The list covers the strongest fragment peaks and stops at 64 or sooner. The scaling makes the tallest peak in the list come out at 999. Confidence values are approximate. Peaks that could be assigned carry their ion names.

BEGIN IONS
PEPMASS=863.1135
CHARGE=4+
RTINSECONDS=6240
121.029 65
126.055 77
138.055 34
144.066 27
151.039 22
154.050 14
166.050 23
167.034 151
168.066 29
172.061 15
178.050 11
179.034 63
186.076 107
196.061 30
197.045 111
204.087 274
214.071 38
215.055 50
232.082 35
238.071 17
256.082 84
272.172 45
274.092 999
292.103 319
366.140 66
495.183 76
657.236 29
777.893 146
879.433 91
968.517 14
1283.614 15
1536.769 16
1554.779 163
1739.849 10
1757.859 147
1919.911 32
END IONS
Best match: unassigned
Precursor neutral mass: 3448.425 Da

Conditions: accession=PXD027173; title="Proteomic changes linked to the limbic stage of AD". This sample is of Homo sapiens origin. Postmortem brain regions affected in the limbic stage of Alzheimer's disease (Braak III-IV) were compared with control brains by global proteomics, acetylation stoichiometry and phosphoproteomics. The regions are total hippocampus, CA1, entorhinal cortex and perirhinal cortex. Only 7 runs are deposited here, all from Alzheimer's disease tissue, mostly phosphoproteome runs. Sample conditions: material: brain tissue, entorhinal cortex; clinical group: Alzheimer's disease (Braak stage III-IV); extract: Fe(III)-IMAC phosphopeptide enrichment. The protease here was trypsin. MS/MS on Q Exactive HF, fragmentation by HCD.